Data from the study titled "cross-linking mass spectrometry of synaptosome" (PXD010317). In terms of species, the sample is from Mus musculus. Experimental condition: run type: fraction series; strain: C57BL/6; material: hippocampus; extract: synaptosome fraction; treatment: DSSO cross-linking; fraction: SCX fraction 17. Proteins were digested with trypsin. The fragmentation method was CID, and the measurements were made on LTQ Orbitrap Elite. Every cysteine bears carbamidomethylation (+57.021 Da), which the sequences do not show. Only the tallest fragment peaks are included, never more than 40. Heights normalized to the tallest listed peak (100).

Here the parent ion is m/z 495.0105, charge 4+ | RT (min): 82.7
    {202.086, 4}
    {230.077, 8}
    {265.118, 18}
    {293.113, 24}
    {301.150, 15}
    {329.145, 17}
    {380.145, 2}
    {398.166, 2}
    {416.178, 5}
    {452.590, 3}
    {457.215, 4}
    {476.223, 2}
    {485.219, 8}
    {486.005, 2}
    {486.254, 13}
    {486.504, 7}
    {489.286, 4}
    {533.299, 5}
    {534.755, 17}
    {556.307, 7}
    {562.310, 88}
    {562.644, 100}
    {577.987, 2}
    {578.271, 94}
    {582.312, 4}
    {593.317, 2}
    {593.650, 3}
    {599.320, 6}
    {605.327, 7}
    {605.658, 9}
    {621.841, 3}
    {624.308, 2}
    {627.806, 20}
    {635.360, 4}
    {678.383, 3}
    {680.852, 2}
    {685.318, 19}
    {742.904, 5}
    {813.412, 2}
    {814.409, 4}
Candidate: YESLELCRPVLQQ[+0.9840]GRK (confidence 55%) or YESLELCRPVLQQGR[+0.9840]K (confidence 20%) or YESLELCRPVLQ[+0.9840]QGRK (confidence 20%)
Too few site-determining ions to place the modification firmly.
Peak assignments for the leading candidate:
    {202.086, 4} [?]
    {230.077, 8} [?]
    {265.118, 18} [a2]
    {293.113, 24} [b2]
    {301.150, 15} [?]
    {329.145, 17} [?]
    {380.145, 2} [b3]
    {398.166, 2} [?]
    {416.178, 5} [?]
    {452.590, 3} [y11^3+]
    {457.215, 4} [?]
    {476.223, 2} [?]
    {485.219, 8} [?]
    {486.005, 2} [?]
    {486.254, 13} [?]
    {486.504, 7} [?]
    {489.286, 4} [?]
    {533.299, 5} [y13^3+]
    {534.755, 17} [?]
    {556.307, 7} [?]
    {562.310, 88} [y14^3+]
    {562.644, 100} [y14^3+ 13C]
    {577.987, 2} [?]
    {578.271, 94} [?]
    {582.312, 4} [?]
    {593.317, 2} [?]
    {593.650, 3} [?]
    {599.320, 6} [?]
    {605.327, 7} [y15^3+]
    {605.658, 9} [y15^3+ 13C]
    {621.841, 3} [y10^2+]
    {624.308, 2} [b10^2+]
    {627.806, 20} [?]
    {635.360, 4} [?]
    {678.383, 3} [y11^2+]
    {680.852, 2} [b11^2+]
    {685.318, 19} [?]
    {742.904, 5} [y12^2+]
    {813.412, 2} [?]
    {814.409, 4} [?]